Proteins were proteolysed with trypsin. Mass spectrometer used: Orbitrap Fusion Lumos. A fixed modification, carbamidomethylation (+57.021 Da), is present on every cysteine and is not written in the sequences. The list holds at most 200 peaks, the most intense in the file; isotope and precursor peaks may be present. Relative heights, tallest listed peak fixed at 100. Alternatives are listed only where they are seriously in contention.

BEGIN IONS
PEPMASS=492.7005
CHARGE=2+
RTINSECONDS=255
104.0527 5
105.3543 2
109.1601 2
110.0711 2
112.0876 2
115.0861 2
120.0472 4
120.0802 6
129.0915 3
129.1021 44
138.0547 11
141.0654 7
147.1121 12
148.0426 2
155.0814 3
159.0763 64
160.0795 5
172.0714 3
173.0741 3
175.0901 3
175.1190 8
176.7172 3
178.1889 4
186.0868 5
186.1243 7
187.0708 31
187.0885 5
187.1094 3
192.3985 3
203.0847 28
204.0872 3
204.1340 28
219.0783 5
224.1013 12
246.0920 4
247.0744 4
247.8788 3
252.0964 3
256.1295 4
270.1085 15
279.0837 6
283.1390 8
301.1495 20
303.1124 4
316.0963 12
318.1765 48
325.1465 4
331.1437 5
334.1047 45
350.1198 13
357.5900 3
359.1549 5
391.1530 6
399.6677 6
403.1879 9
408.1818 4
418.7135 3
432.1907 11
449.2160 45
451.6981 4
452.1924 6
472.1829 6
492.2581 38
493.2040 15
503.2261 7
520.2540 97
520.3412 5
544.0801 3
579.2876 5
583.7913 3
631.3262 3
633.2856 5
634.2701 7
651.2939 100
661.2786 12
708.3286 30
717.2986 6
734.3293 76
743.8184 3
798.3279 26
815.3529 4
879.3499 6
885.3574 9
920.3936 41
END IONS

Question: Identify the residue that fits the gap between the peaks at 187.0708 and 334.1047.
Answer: With a residue mass of 147.0354, methionine (M) with oxidation matches the gap of 147.0339.

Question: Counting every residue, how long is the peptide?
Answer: 9 amino acid residues.

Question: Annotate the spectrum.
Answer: immonium M at 104.0527, y1-H2O at 129.1021, y1 at 147.1121, a2 at 159.0763, a2 isotope at 160.0795, internal-NG at 172.0714, internal-MA-CO at 175.0901, y2-H2O at 186.1243, b2 at 187.0708, y2-NH3 at 187.1094, internal-MA at 203.0847, internal-MA isotope at 204.0872, y2 at 204.1340, internal-AM[Oxidation] at 219.0783, internal-MN at 246.0920, b3-CH4SO at 270.1085, internal-M[Oxidation]M at 279.0837, y3-NH3 at 301.1495, internal-MNG at 303.1124, b3-H2O at 316.0963, y3 at 318.1765, b3 at 334.1047, internal-AM[Oxidation]M at 350.1198, y7-NH3++ at 391.1530, y7++ at 399.6677, y4-NH3 at 432.1907, y4 at 449.2160, b5-CH4SO at 472.1829, y5-NH3 at 503.2261, y5 at 520.2540, y6-NH3 at 634.2701, y6 at 651.2939, y7-CH4SO at 734.3293, y7 at 798.3279

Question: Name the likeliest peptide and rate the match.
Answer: DAM[Oxidation]MAMNGK [0.99]

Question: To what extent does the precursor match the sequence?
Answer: Computed m/z 492.7010, giving -1.0 ppm error.

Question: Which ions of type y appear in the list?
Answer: y1, y2, y3, y4, y5, y6 and y7.